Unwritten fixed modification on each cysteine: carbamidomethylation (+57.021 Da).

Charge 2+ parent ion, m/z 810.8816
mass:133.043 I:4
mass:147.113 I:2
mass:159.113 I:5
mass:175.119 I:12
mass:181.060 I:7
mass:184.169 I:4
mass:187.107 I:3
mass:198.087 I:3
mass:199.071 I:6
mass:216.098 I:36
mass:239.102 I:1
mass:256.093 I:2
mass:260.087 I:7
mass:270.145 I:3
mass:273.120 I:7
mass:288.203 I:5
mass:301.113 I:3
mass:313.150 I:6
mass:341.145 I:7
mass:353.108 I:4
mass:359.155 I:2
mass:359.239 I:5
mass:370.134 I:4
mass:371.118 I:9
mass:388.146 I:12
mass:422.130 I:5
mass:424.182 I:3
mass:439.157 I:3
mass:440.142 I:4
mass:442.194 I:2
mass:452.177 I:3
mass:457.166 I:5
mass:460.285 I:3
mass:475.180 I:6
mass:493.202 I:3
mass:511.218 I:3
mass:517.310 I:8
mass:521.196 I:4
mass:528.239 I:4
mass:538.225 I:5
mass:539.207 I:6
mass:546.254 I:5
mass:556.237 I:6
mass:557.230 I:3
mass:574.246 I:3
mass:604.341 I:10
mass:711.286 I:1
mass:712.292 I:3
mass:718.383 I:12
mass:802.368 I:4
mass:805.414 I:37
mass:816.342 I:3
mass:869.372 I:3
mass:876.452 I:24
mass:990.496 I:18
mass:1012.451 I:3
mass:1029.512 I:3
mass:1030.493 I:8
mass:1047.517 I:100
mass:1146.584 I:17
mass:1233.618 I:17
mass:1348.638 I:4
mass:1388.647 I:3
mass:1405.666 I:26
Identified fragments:
- 159.113: internal SV-CO
- 175.119: y1
- 187.107: internal SV
- 198.087: b2-H2O
- 199.071: b2-NH3
- 216.098: b2
- 256.093: b3-NH3
- 260.087: internal GDS
- 273.120: b3
- 288.203: y2
- 301.113: internal QGD
- 359.155: internal GDSV
- 359.239: y3
- 370.134: b4-H2O
- 371.118: b4-NH3
- 388.146: b4
- 457.166: b5-H2O
- 460.285: y4
- 475.180: b5
- 517.310: y5
- 546.254: a6
- 556.237: b6-H2O
- 574.246: b6
- 604.341: y6
- 718.383: y7
- 802.368: precursor-NH3++
- 805.414: y8
- 816.342: b9
- 876.452: y9
- 990.496: y10
- 1029.512: y11-H2O
- 1030.493: y11-NH3
- 1047.517: y11
- 1146.584: y12
- 1233.618: y13
- 1348.638: y14
- 1388.647: y15-NH3
- 1405.666: y15
Interpretation: SQGDSVGNASNSGTALR (confidence 0.99)
Mods: none; Formula: C62H105N23O28; Calculated mass: 1619.7499 Da; Precursor error: -0.8 ppm; Intensity explained: 82%; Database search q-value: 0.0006; From protein: Ankyrin repeat protein 1 (GL50803_0017551, A8BPT2); Organism: Giardia intestinalis; Peptide ends: one end was not made by the enzyme; Order taken from the database: S1-Q2

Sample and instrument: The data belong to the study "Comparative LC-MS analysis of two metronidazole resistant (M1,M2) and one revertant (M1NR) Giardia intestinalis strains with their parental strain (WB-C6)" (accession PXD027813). The sample analysed here came from Giardia lamblia ATCC 50803. Conditions of this sample: material: trophozoite cells; medium: TYI-S-33; strain: WB-C6; genotype: parental, metronidazole sensitive. Digestion: trypsin. Acquisition: HCD on Q Exactive Plus.